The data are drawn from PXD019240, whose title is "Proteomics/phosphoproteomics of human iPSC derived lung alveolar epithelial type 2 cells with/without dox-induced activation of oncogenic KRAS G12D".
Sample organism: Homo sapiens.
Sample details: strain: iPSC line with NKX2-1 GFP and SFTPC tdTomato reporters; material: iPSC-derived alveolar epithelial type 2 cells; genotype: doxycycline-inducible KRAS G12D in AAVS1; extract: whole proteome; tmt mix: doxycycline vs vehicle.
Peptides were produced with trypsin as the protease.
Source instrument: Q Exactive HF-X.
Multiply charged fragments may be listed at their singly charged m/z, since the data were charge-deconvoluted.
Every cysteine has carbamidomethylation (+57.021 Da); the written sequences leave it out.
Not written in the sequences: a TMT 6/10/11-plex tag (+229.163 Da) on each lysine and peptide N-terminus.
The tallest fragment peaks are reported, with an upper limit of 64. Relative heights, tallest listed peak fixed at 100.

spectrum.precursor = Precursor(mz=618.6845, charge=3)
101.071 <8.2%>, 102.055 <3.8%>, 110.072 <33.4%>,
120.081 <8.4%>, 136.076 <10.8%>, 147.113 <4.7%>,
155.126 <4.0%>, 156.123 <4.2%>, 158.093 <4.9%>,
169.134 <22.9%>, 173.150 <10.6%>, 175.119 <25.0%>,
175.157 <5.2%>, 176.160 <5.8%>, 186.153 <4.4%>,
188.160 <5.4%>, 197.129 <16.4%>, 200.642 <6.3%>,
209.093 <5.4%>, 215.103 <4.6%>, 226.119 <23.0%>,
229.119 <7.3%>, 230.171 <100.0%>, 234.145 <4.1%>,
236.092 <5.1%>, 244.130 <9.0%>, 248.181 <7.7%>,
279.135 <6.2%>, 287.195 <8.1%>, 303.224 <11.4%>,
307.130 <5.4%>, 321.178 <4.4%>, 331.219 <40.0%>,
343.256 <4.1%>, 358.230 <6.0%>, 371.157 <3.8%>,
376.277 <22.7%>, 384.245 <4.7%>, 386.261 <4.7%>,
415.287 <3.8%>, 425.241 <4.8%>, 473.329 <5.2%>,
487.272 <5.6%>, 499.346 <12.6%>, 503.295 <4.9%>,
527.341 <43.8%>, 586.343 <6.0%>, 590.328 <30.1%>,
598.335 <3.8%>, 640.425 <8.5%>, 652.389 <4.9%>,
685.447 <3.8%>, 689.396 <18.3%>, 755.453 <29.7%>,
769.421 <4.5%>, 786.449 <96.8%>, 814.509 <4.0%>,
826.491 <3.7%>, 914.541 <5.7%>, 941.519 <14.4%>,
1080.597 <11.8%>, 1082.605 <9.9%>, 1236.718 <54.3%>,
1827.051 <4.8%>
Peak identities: 230.171 intact tag | 786.449 b5 | 527.341 b3 | 331.219 b1 | 376.277 y1 | 499.346 a3 | 303.224 a1 | 136.076 Imm-Y | 101.071 Imm-Q | 769.421 b5-NH3 | 102.055 Imm-E
Ranking:
1. TPVQMMYLREK | 0.90
Molecular formula: C77[13C]8H142N18[15N]2O21S2 | Monoisotopic mass: 1853.0309 Da | Backbone bonds with an ion: 4 of 10 | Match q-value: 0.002 | Protein: Plasminogen activator inhibitor 2 (SERPINB2, P05120) | Residues: 230-240 | Protein's organism: Homo sapiens | Order not fixed by the main ion series: P2-V3, Q4-M5, M6-E10